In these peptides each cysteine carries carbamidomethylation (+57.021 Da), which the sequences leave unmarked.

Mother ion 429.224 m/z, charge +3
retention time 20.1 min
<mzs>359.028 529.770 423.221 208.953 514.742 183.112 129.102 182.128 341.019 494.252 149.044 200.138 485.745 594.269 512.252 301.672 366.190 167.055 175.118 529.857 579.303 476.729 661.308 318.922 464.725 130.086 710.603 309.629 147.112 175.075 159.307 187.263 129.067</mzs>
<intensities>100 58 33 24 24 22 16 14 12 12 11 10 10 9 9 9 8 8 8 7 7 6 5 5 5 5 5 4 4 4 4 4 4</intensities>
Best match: QVAQQEAERAR
Reliability: 99%
Matched intensity: 31%
Backbone bonds with an ion: 6 of 10
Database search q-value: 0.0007
Taxon: Homo sapiens
Residues whose order the peaks leave open: A7-A10
Peak assignments:
y_1 175.12
a_2 200.14
y_5++ 301.67
y_6++ 366.19
prec-H2O+++ 423.22
y_8++ 494.25
y_9++ 529.77
y_10++ 579.30

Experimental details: Source species: Homo sapiens. Digestion enzyme: trypsin. Mass spectrometer used: Orbitrap Fusion Lumos.